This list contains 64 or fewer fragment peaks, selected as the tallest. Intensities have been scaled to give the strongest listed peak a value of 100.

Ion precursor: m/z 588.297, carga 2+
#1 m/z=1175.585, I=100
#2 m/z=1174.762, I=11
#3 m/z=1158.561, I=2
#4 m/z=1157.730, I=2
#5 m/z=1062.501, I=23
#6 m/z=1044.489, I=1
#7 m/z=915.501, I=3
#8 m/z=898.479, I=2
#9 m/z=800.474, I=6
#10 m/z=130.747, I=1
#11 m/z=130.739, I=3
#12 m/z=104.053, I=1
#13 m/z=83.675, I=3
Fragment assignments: 800.474 [y6] | 915.501 [y7 +D] | 1044.489 [b8] | 898.479 [y7-NH3] | 1175.585 [precursor] | 104.053 [immonium M]
Best hit: MEDEVQRRL, 90%
PTMs: none; Formula: C47H82N16O17S; Calculated monoisotopic mass: 1174.5765 Da; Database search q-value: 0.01; From protein: Phenylalanine--tRNA ligase alpha subunit (FARSA, Q9Y285); Position in protein: 132-140; Measured neutral mass: 1174.579 Da

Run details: The sample material stems from Homo sapiens. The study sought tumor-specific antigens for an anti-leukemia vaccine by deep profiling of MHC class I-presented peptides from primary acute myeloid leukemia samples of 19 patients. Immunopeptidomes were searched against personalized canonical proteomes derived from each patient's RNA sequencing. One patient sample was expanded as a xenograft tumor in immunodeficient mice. Experimental condition: material: xenograft tumor from NSG mouse; clinical group: acute myeloid leukemia; extract: MHC class I peptides. The peptides under study were measured in the absence of a protease digestion step. MS instrument: Q Exactive HF.